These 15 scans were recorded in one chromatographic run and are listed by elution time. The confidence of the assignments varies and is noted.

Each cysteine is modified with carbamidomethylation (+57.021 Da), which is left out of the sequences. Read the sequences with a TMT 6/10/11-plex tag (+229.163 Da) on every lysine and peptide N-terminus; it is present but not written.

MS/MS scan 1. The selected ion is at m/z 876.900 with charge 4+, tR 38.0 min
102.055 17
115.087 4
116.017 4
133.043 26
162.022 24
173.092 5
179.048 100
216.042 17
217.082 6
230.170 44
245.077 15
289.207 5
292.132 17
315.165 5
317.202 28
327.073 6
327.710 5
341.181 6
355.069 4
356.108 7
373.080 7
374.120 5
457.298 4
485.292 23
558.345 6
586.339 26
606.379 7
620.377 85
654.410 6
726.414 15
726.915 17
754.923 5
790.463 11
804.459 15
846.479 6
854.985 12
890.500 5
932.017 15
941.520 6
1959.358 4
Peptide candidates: {"SPATPQAKPDGVTATAADEEEDEY[Phospho]SGGLC": "80%", "SPATPQAKPDGVTAT[Phospho]AADEEEDEYSGGLC": "10%", "another sequence or form": "10%"}
The doubt is over which residue is modified.
Peak identities (best match): 179.048 = y1 | 292.132 = y2 | 317.202 = b1 | 485.292 = b3 | 586.339 = b4 | 620.377 = b8^2 | 726.414 = b10^2 | 754.923 = b11^2 | 804.459 = b12^2 | 854.985 = b13^2 | 890.500 = b14^2 | 846.479 = b13-NH3^2 | 932.017 = b15-H2O^2 | 289.207 = a1 | 457.298 = a3 | 558.345 = a4 | 173.092 = internal AT | 217.082 = internal DE-CO | 245.077 = internal DE | 315.165 = internal ATAA | 355.069 = internal EY[Phospho]-H2O | 356.108 = internal DEE-H2O | 373.080 = internal EY[Phospho] | 374.120 = internal DEE | 654.410 = internal PQAK | 102.055 = Imm-E | 133.043 = Imm-C(cam) | 216.042 = Imm-Y(ph) | 230.170 = intact tag | 726.915 = b10^2 M+1

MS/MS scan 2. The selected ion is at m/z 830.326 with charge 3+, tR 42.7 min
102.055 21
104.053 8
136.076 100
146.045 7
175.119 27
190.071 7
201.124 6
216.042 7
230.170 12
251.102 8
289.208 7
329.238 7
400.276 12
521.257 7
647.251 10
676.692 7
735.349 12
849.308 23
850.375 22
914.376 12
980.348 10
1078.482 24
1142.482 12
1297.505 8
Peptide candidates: {"SM[Oxidation]GYDDLDYGM[Oxidation]MSDY[Phospho]GTAR": "85%", "SM[Oxidation]GYDDLDYGMM[Oxidation]SDY[Phospho]GTAR": "5%"}
The doubt is over which residue is modified.
Explained intensity: 78%; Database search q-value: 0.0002; Order taken from the database: S1-G3, Y4-D6, L7-D8, Y9-M11, S13-D14, Y15-A18
Peak identities (best match): 175.119 = y1 | 647.251 = y5 | 849.308 = y7 | 980.348 = y8 | 521.257 = b3 | 914.376 = b6 | 1142.482 = b8 | 735.349 = b5-CH4SO | 850.375 = b6-CH4SO | 1078.482 = b8-CH4SO | 289.208 = a1 | 104.053 = Imm-M | 136.076 = Imm-Y | 216.042 = Imm-Y(ph) | 230.170 = intact tag

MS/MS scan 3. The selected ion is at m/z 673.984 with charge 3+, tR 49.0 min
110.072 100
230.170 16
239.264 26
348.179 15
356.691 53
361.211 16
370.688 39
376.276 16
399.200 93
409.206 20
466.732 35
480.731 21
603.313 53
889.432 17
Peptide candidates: {"MQNHGYENPTY[Phospho]K": "95%"}
Explained intensity: 72%; Order taken from the database: Q2-N3, E7-N8, P9-Y11
Peak identities: 376.276 = y1 | 409.206 = y4^2 | 361.211 = b1 | 603.313 = b3 | 370.688 = b4^2 | 399.200 = b5^2 | 480.731 = b6^2 | 110.072 = Imm-H | 230.170 = intact tag

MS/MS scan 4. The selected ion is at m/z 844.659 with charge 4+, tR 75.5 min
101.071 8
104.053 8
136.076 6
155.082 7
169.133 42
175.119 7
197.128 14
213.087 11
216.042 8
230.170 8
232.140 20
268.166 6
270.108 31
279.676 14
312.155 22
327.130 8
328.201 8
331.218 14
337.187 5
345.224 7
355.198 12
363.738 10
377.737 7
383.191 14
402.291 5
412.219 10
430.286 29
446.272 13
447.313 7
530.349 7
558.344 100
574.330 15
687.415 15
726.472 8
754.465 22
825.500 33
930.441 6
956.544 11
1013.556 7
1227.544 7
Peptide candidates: {"TVQPVAMGPDGLPVDASSVS[Phospho]NNY[Phospho]IQTLGR": "75%", "TVQPVAMGPDGLPVDAS[Phospho]SVSNNY[Phospho]IQTLGR": "10%", "TVQPVAMGPDGLPVDASS[Phospho]VSNNY[Phospho]IQTLGR": "10%"}
The doubt is over which residue is modified.
Peak identities (best match): 175.119 = y1 | 232.140 = y2 | 345.224 = y3 | 446.272 = y4 | 574.330 = y5 | 687.415 = y6 | 930.441 = y7 | 331.218 = b1 | 430.286 = b2 | 558.344 = b3 | 754.465 = b5 | 825.500 = b6 | 956.544 = b7 | 1013.556 = b8 | 328.201 = y3-NH3 | 1227.544 = y10-H3PO4 | 402.291 = a2 | 530.349 = a3 | 726.472 = a5 | 155.082 = internal GP | 169.133 = internal PV-CO | 197.128 = internal PV | 213.087 = internal PD | 268.166 = internal PVA | 270.108 = internal GPD | 312.155 = internal PVD | 327.130 = internal GPDG | 383.191 = internal PDGL | 101.071 = Imm-Q | 104.053 = Imm-M | 136.076 = Imm-Y | 216.042 = Imm-Y(ph) | 230.170 = intact tag

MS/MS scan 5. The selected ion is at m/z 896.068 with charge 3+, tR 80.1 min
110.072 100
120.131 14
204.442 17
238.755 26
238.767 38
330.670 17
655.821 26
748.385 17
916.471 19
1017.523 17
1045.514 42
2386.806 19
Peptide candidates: {"GLCTSPAEHQY[Phospho]FM[Oxidation]TEYVATR": "30%", "GLCTSPAEHQYFM[Oxidation]TEY[Phospho]VATR": "25%", "another sequence or form": "45%"}
The doubt is over which residue is modified.
Peak identities (best match): 748.385 = b5 | 916.471 = b7 | 1045.514 = b8 | 655.821 = b10^2 | 1017.523 = a8 | 110.072 = Imm-H

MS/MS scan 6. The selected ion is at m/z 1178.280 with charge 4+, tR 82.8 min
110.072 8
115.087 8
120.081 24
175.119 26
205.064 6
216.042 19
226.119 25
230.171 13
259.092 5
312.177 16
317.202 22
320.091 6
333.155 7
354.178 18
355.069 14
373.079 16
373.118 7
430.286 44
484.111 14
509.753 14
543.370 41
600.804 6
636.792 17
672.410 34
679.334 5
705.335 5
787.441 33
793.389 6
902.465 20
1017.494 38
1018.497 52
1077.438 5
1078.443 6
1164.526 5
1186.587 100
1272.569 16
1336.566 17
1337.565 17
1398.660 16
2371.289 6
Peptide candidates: {"SLLEDDDM[Oxidation]GDLVDAEEY[Phospho]LVPQQGFFCPDPAPGAGGMVHHR": "90%"}
Explained intensity: 91%; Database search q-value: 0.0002; Order taken from the database: G9-D10, L11-C26, P27-D28, P29-A30, P31-A33, G34-H38
Peak identities: 175.119 = y1 | 312.177 = y2 | 793.389 = y7 | 1018.497 = y10 | 509.753 = y10^2 | 1186.587 = y12 | 1398.660 = y14 | 317.202 = b1 | 430.286 = b2 | 543.370 = b3 | 672.410 = b4 | 787.441 = b5 | 902.465 = b6 | 1017.494 = b7 | 1164.526 = b8 | 1336.566 = b10 | 1272.569 = b10-CH4SO | 205.064 = internal M[Oxidation]G | 226.119 = internal PQ | 259.092 = internal EE | 320.091 = internal DM[Oxidation]G | 333.155 = internal QGF | 354.178 = internal PQQ | 355.069 = internal EY[Phospho]-H2O | 373.079 = internal EY[Phospho] | 373.118 = internal CPD | 705.335 = internal PQQGFF | 110.072 = Imm-H | 120.081 = Imm-F | 216.042 = Imm-Y(ph) | 230.171 = intact tag | 1337.565 = b10 M+1

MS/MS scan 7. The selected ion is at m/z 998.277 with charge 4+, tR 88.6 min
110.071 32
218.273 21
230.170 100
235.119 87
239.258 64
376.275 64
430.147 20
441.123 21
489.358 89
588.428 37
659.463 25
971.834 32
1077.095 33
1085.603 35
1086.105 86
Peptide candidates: {"SEQLKPLKTY[Phospho]VDPHTY[Phospho]EDPNQAVLK": "40%", "S[Phospho]EQLKPLKTYVDPHTY[Phospho]EDPNQAVLK": "5%", "SEQLKPLKTY[Phospho]VDPHT[Phospho]YEDPNQAVLK": "5%", "another sequence or form": "50%"}
The doubt is over which residue is modified.
Peak identities (best match): 376.275 = y1 | 489.358 = y2 | 588.428 = y3 | 659.463 = y4 | 1085.603 = b12^2 | 1077.095 = b12-NH3^2 | 235.119 = internal PH | 110.071 = Imm-H | 230.170 = intact tag | 1086.105 = b12^2 M+1

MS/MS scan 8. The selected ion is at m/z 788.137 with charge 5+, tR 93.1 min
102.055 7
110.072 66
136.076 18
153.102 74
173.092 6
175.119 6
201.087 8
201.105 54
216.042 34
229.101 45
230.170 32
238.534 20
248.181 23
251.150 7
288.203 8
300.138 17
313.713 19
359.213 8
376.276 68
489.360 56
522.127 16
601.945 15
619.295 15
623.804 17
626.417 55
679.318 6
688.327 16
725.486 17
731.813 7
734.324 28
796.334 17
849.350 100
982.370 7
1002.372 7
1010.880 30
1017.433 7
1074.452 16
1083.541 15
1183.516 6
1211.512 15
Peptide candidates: {"EMEDDPAGHHNEY[Phospho]EGIPMAEEYDY[Phospho]VHLK": "80%", "EMEDDPAGHHNEY[Phospho]EGIPMAEEY[Phospho]DYVHLK": "15%"}
The doubt is over which residue is modified.
Peak identities (best match): 376.276 = y1 | 489.360 = y2 | 626.417 = y3 | 313.713 = y3^2 | 725.486 = y4 | 1083.541 = y6 | 623.804 = y7^2 | 688.327 = y8^2 | 601.945 = y12^3 | 359.213 = b1 | 619.295 = b3 | 734.324 = b4 | 849.350 = b5 | 1017.433 = b7 | 1074.452 = b8 | 1211.512 = b9 | 731.813 = b11^2 | 796.334 = b12^2 | 982.370 = b14^2 | 1010.880 = b15^2 | 679.318 = y8-H2O^2 | 1002.372 = b15-NH3^2 | 1183.516 = a9 | 173.092 = internal AE-CO | 201.087 = internal AE | 201.105 = internal PM-CO | 229.101 = internal PM | 251.150 = internal HL | 300.138 = internal PMA | 522.127 = internal YDY[Phospho] | 102.055 = Imm-E | 110.072 = Imm-H | 136.076 = Imm-Y | 216.042 = Imm-Y(ph) | 230.170 = intact tag

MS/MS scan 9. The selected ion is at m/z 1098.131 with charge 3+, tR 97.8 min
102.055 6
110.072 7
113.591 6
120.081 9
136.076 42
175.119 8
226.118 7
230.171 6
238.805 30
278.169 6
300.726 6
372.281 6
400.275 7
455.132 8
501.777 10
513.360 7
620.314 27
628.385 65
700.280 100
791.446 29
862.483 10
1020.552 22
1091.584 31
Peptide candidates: {"GLLDYATGAIGSVYDM[Oxidation]DDDEMDPNY[Phospho]AR": "40%", "GLLDYATGAIGSVYDMDDDEM[Oxidation]DPNY[Phospho]AR": "40%", "GLLDYATGAIGSVY[Phospho]DM[Oxidation]DDDEMDPNYAR": "10%", "another sequence or form": "10%"}
The doubt is over which residue is modified.
Peak identities (best match): 175.119 = y1 | 700.280 = y5 | 400.275 = b2 | 513.360 = b3 | 628.385 = b4 | 791.446 = b5 | 862.483 = b6 | 1020.552 = b8 | 1091.584 = b9 | 372.281 = a2 | 455.132 = internal PNY[Phospho] | 102.055 = Imm-E | 136.076 = Imm-Y | 230.171 = intact tag

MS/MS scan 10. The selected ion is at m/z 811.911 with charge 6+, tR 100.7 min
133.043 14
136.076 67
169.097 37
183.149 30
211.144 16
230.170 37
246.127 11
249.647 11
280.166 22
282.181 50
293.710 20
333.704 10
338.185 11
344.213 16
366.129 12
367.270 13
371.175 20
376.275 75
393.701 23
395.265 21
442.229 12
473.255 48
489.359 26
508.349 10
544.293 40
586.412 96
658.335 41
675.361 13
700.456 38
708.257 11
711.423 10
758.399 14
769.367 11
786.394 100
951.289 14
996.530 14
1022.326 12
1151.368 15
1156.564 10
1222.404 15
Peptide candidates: {"NEANQPLCLPALLIYTEASDYIPDDHQDY[Phospho]AEALINPIK": "30%", "NEANQPLCLPALLIYTEASDY[Phospho]IPDDHQDYAEALINPIK": "25%", "NEANQPLCLPALLIY[Phospho]TEASDYIPDDHQDYAEALINPIK": "20%", "NEANQPLCLPALLIYTEAS[Phospho]DYIPDDHQDYAEALINPIK": "10%", "another sequence or form": "15%"}
The doubt is over which residue is modified.
Peak identities (best match): 376.275 = y1 | 489.359 = y2 | 586.412 = y3 | 293.710 = y3^2 | 700.456 = y4 | 344.213 = b1 | 473.255 = b2 | 544.293 = b3 | 658.335 = b4 | 786.394 = b5 | 996.530 = b7 | 1156.564 = b8 | 769.367 = b5-NH3 | 758.399 = a5 | 169.097 = internal PA | 183.149 = internal PL-CO | 211.144 = internal PL | 282.181 = internal LPA | 366.129 = internal SDY | 371.175 = internal PLC | 395.265 = internal LPAL | 508.349 = internal PALLI | 708.257 = internal PDDHQD | 133.043 = Imm-C(cam) | 136.076 = Imm-Y | 230.170 = intact tag

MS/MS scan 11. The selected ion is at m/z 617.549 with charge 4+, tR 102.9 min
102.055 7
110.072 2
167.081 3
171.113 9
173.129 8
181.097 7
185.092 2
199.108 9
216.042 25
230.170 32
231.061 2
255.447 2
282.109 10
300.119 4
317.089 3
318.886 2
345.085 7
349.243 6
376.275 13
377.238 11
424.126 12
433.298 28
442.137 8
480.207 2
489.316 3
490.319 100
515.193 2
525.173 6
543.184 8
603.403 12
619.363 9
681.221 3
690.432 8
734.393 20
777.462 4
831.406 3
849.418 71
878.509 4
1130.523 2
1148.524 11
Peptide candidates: {"FLEDDPSDPTY[Phospho]TSSLGGK": "55%", "FLEDDPSDPT[Phospho]YTSSLGGK": "35%", "FLEDDPS[Phospho]DPTYTSSLGGK": "5%"}
The doubt is over which residue is modified.
Peak identities (best match): 376.275 = y1 | 433.298 = y2 | 603.403 = y4 | 690.432 = y5 | 777.462 = y6 | 878.509 = y7 | 377.238 = b1 | 490.319 = b2 | 619.363 = b3 | 734.393 = b4 | 849.418 = b5 | 1148.524 = b8 | 831.406 = b5-H2O | 1130.523 = b8-H2O | 349.243 = a1 | 167.081 = internal PS-H2O | 171.113 = internal LG | 181.097 = internal PT-H2O | 185.092 = internal PS | 199.108 = internal PT | 231.061 = internal DD | 282.109 = internal DPS-H2O | 300.119 = internal DPS | 317.089 = internal TY[Phospho]-CO | 345.085 = internal TY[Phospho] | 424.126 = internal PTY[Phospho]-H2O | 442.137 = internal PTY[Phospho] | 543.184 = internal PTY[Phospho]T | 102.055 = Imm-E | 216.042 = Imm-Y(ph) | 230.170 = intact tag

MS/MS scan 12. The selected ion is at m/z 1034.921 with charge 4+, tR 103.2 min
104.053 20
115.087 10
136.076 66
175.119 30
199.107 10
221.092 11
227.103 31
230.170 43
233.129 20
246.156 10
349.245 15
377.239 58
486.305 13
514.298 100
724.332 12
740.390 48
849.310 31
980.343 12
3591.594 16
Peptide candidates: {"FHPEPYGLEDDQRSM[Oxidation]GYDDLDY[Phospho]GMMSDY[Phospho]GTAR": "25%", "FHPEPYGLEDDQRSM[Oxidation]GY[Phospho]DDLDYGMMSDY[Phospho]GTAR": "10%", "FHPEPY[Phospho]GLEDDQRSM[Oxidation]GYDDLDYGMMSDY[Phospho]GTAR": "10%", "FHPEPYGLEDDQRS[Phospho]M[Oxidation]GYDDLDYGMMSDY[Phospho]GTAR": "10%", "another sequence or form": "45%"}
The doubt is over which residue is modified.
Peak identities (best match): 175.119 = y1 | 246.156 = y2 | 849.310 = y7 | 980.343 = y8 | 377.239 = b1 | 514.298 = b2 | 740.390 = b4 | 349.245 = a1 | 486.305 = a2 | 199.107 = internal PE-CO | 221.092 = internal YG | 227.103 = internal PE | 104.053 = Imm-M | 136.076 = Imm-Y | 230.170 = intact tag

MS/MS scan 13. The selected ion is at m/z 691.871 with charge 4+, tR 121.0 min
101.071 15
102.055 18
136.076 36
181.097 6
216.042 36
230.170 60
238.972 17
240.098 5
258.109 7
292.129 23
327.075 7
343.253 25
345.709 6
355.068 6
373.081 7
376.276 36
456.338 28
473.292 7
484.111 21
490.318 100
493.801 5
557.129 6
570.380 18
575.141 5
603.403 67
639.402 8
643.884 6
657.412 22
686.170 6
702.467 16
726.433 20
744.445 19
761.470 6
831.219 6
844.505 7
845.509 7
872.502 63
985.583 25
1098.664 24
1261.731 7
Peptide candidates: {"LINSSQLLYQEY[Phospho]SDVVLNK": "65%", "LINSSQLLYQEYS[Phospho]DVVLNK": "25%", "LINSSQLLY[Phospho]QEYSDVVLNK": "10%"}
The doubt is over which residue is modified.
Peak identities (best match): 376.276 = y1 | 490.318 = y2 | 603.403 = y3 | 702.467 = y4 | 343.253 = b1 | 456.338 = b2 | 570.380 = b3 | 657.412 = b4 | 744.445 = b5 | 872.502 = b6 | 985.583 = b7 | 1098.664 = b8 | 1261.731 = b9 | 473.292 = y2-NH3 | 639.402 = b4-H2O | 726.433 = b5-H2O | 844.505 = a6 | 240.098 = internal QE-H2O | 258.109 = internal QE | 292.129 = internal YQ | 355.068 = internal EY[Phospho]-H2O | 373.081 = internal EY[Phospho] | 575.141 = internal EY[Phospho]SD | 101.071 = Imm-Q | 102.055 = Imm-E | 136.076 = Imm-Y | 216.042 = Imm-Y(ph) | 230.170 = intact tag | 845.509 = a6 M+1

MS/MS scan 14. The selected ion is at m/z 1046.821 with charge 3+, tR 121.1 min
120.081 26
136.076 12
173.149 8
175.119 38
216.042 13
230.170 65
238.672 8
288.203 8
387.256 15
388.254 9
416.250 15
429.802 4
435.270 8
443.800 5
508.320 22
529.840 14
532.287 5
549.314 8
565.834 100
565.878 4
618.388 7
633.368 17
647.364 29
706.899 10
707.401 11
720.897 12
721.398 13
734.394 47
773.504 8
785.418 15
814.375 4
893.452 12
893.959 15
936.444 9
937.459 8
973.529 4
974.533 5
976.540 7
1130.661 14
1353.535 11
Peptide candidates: {"WKLEDYFETDSSY[Phospho]SDANNFIR": "90%"}
Explained intensity: 83%; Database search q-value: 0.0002; Order taken from the database: T9-D10, S11-Y13, S14-D15, A16-N17
Peak identities: 175.119 = y1 | 288.203 = y2 | 435.270 = y3 | 549.314 = y4 | 734.394 = y6 | 936.444 = y8 | 1353.535 = y11 | 416.250 = b1 | 773.504 = b2 | 387.256 = b2^2 | 443.800 = b3^2 | 508.320 = b4^2 | 1130.661 = b5 | 565.834 = b5^2 | 647.364 = b6^2 | 720.897 = b7^2 | 785.418 = b8^2 | 893.452 = b10^2 | 532.287 = y4-NH3 | 388.254 = a1 | 120.081 = Imm-F | 136.076 = Imm-Y | 216.042 = Imm-Y(ph) | 230.170 = intact tag | 721.398 = b7^2 M+1 | 893.959 = b10^2 M+1

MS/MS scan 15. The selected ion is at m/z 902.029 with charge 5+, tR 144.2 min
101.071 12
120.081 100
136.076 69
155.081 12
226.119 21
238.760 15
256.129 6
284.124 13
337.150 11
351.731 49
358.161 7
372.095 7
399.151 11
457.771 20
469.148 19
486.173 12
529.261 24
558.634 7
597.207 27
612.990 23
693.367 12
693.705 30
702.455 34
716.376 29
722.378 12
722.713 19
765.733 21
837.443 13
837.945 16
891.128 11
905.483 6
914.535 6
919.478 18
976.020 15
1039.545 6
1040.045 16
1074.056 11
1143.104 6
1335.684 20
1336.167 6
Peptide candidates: {"KDPDERPTFEYIQSFLEDYFTATEPQY[Phospho]QPGENL": "25%", "KDPDERPTFEYIQSFLEDY[Phospho]FTATEPQYQPGENL": "20%", "KDPDERPTFEYIQS[Phospho]FLEDYFTATEPQYQPGENL": "5%", "another sequence or form": "50%"}
The doubt is over which residue is modified.
Peak identities (best match): 529.261 = y5 | 702.455 = b2 | 351.731 = b2^2 | 914.535 = b4 | 457.771 = b4^2 | 837.443 = b10^2 | 558.634 = b10^3 | 612.990 = b11^3 | 1039.545 = b13^2 | 693.367 = b13^3 | 722.378 = b14^3 | 358.161 = y3-NH3 | 1074.056 = b14-H2O^2 | 155.081 = internal PG | 226.119 = internal PQ | 284.124 = internal PGE | 372.095 = internal QY[Phospho] | 469.148 = internal PQY[Phospho] | 597.207 = internal PQY[Phospho]Q | 101.071 = Imm-Q | 120.081 = Imm-F | 136.076 = Imm-Y | 722.713 = b14^3 M+1 | 837.945 = b10^2 M+1

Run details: The origin of the sample is Homo sapiens. The sample: material: epithelial cells; health: HER2-positive breast cancer; extract: phosphotyrosine immunoprecipitation and IMAC phosphopeptide enrichment. Peptides were produced with trypsin as the protease. Acquisition details: instrument Q Exactive, fragmentation HCD.